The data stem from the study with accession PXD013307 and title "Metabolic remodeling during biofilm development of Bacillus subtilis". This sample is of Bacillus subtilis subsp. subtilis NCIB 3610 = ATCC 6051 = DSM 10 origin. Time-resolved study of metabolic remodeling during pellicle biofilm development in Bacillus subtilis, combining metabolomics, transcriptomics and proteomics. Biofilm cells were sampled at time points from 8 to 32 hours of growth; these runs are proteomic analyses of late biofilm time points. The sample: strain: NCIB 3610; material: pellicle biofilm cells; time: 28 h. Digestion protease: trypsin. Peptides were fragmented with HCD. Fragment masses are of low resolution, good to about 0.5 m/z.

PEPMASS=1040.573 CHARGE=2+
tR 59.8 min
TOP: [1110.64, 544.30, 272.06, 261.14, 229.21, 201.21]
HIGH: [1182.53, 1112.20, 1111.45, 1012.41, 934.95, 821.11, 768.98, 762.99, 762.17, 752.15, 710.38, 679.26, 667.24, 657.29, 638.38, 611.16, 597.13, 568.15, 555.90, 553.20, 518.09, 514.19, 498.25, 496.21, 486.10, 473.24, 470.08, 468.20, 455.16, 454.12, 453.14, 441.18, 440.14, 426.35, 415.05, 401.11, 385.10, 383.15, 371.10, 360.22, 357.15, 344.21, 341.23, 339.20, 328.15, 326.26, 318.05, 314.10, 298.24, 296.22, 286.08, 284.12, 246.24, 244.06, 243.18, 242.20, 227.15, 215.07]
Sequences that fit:
1) VDGLETIQNPENILALVNK: 99%
Mods: none
Theoretical neutral mass: 2079.1212 Da
Share of listed intensity explained: 37%
Protein: Putative carboxypeptidase YodJ (yodJ, O34866)
Location: 74-92
What each peak is:
* 261.14 = y2+
* 360.22 = y3+
* 473.24 = y4+
* 544.30 = y5+
* 657.29 = y6+
* 1110.64 = y10+
* 555.90 = y10++
* 215.07 = b2+
* 272.06 = b3+
* 385.10 = b4+
* 514.19 = b5+
* 243.18 = y2-H2O+
* 496.21 = b5-H2O+
* 710.38 = b7-H2O+
* 357.15 = a4+
* 1111.45 = y10+ isotope